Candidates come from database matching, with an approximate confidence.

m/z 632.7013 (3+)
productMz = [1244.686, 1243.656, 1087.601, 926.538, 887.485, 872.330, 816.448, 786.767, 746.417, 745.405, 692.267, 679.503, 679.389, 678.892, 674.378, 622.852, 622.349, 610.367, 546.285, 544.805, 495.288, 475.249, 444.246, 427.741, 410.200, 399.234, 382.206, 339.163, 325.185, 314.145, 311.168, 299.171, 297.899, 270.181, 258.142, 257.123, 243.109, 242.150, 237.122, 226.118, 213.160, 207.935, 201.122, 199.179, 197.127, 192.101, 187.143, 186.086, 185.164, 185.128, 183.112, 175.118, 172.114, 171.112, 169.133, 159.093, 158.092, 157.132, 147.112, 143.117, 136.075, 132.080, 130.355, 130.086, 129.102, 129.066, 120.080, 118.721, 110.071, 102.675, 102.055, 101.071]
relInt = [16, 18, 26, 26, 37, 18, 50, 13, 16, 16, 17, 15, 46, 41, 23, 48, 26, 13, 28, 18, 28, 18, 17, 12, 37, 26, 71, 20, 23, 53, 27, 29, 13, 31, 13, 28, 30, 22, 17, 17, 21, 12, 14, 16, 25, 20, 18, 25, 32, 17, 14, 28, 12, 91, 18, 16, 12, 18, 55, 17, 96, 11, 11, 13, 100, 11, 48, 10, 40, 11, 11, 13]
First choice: LGANAILGVSLAAAKAGAAEK
Confidence: near certain, 99%
Alternatives: n/a
Monoisotopic mass: 1895.0840 Da
Backbone bonds with an ion: 12 of 20
Protein match: phosphopyruvate hydratase (DASC09_020680, A0AAV5QIS0)
Precursor neutral mass: 1895.082 Da
Residues whose order the peaks leave open: L1-G2, N4-I6, G8-V9, S10-L11, G17-E20
Matched peaks:
m/z 102.06: imm(E)
m/z 129.10: y1-H2O+
m/z 130.09: y1-NH3+
m/z 143.12: a2+
m/z 147.11: y1+
m/z 171.11: b2+
m/z 172.11: b2+ isotope
m/z 242.15: b3+
m/z 243.11: internal GAN
m/z 257.12: internal ANA
m/z 258.14: y2-H2O+
m/z 270.18: internal LGV
m/z 299.17: internal NAI
m/z 314.15: internal GANA
m/z 339.16: b4-NH3+
m/z 410.20: b5-NH3+
m/z 444.25: y10++
m/z 475.25: y5+
m/z 546.29: y6+
m/z 622.35: y14++
m/z 674.38: y7+
m/z 678.89: y15++
m/z 679.39: y15++ isotope
m/z 745.41: y8+
m/z 816.45: y9+
m/z 887.49: y10+
m/z 1087.60: y12+

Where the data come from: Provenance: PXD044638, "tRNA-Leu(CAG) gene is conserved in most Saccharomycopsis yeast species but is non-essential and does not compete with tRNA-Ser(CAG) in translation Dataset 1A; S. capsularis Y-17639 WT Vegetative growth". Taxonomy: Saccharomycopsis capsularis. Recorded for this sample: strain: NRRL Y-17639; genotype: wild type; material: cells; medium: YPD agar; time: vegetative growth, 3 days. Enzymatic digestion was performed using trypsin. Mass spectrometer: Q Exactive. Fragmentation method: HCD.